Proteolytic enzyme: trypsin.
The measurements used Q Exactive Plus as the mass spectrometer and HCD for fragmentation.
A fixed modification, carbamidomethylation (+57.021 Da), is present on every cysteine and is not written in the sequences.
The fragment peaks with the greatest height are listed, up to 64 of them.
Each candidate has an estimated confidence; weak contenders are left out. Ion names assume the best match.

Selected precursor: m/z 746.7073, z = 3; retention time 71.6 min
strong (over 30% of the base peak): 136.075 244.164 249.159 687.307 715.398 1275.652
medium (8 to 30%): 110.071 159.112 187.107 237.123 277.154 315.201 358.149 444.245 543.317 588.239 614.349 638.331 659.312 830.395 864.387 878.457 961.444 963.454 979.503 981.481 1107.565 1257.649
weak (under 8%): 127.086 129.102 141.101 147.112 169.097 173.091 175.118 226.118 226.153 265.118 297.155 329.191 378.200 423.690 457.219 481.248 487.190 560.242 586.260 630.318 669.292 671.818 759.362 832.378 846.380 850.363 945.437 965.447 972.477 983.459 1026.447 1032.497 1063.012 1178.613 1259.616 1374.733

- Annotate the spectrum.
  m/z 147.112: y(1) +K
m/z 244.164: y(2) +P
m/z 315.201: y(3) +A
m/z 444.245: y(4) +E
m/z 543.317: y(5) +V
m/z 614.349: y(6) +A
m/z 715.398: y(7) +T
m/z 878.457: y(8) +Y
m/z 979.503: y(9) +T
m/z 1107.565: y(11) +GA
m/z 1178.613: y(12) +A
m/z 1275.652: y(13) +P
m/z 638.331: y(13)++
m/z 1374.733: y(14) +V
m/z 981.481: y(19)++
m/z 1063.012: y(20)++ +Y
m/z 277.154: b(2) +LY
m/z 378.200: b(3) +T
m/z 864.387: b(7)
m/z 963.454: b(8) +V
m/z 129.102: y(1)-H2O
m/z 226.153: y(2)-H2O
m/z 481.248: y(9)-H2O++
m/z 1257.649: y(13)-H2O
m/z 972.477: y(19)-H2O++
m/z 846.380: b(7)-H2O
m/z 423.690: b(7)-H2O++
m/z 945.437: b(8)-H2O
m/z 671.818: b(13)-H2O++
m/z 249.159: a(2)
m/z 141.101: internal-PA-CO
m/z 169.097: internal-PA
m/z 173.091: internal-AT
m/z 226.118: internal-PAG
m/z 237.123: internal-YT-CO
m/z 265.118: internal-YT
m/z 297.155: internal-PAGA
m/z 358.149: internal-GYH
m/z 457.219: internal-GYHV
m/z 487.190: internal-EGYH
m/z 110.071: immonium H
m/z 136.075: immonium Y

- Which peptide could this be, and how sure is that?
    LYTEGYHVPAGATYTAVEAPK (confidence 99%)